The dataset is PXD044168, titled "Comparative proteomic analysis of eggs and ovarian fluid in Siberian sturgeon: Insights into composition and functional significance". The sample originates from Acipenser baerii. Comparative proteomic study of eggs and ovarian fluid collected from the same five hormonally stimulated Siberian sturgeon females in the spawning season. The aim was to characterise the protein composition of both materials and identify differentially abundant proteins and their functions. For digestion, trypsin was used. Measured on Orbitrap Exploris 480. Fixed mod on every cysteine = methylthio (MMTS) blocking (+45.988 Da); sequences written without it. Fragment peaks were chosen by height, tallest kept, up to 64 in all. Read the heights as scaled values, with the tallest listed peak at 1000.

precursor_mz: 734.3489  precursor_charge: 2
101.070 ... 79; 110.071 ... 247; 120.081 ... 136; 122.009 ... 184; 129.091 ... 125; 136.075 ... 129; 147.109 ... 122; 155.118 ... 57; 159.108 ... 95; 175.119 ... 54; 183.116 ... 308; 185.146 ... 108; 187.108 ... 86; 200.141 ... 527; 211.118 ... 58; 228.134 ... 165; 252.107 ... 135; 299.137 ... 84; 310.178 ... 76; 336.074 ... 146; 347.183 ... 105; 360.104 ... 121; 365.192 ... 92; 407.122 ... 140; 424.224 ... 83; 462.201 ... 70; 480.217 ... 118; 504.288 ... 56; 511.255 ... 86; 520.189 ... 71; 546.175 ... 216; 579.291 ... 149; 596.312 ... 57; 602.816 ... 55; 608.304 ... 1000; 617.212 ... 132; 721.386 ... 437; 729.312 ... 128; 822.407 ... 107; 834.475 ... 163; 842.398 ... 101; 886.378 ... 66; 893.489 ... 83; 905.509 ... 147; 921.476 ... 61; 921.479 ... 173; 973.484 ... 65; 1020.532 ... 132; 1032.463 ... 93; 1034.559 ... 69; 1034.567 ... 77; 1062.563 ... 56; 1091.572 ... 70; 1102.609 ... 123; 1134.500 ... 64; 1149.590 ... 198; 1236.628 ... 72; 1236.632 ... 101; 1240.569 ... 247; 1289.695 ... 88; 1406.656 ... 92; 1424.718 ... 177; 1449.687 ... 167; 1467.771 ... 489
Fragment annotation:
- 101.070: a1+
- 136.075: imm Y
- 200.141: a2+
- 228.134: b2+
- 299.137: internal-PSN
- 310.178: y2+
- 360.104: b3-NH3+
- 424.224: y3+
- 462.201: internal-PSNY
- 511.255: y4+
- 546.175: b5-NH3+
- 608.304: y5+
- 617.212: b6-NH3+
- 721.386: y6+
- 729.312: b7-H2O+
- 834.475: y7+
- 842.398: b8-H2O+
- 905.509: y8+
- 1020.532: y9+
- 1091.572: y10+
- 1240.569: y11+
Call: QVCADAILPSNYK [0.99]
Modified residues: only the fixed ones
Formula: C63H102N16O20S2
Calculated monoisotopic mass: 1466.6898 Da
Mass error: -4.4 ppm
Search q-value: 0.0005
Observed mass: 1466.683 Da
Cleavage: one end was not made by the enzyme
Residues the ladder does not order: Q1-V2, Y12-K13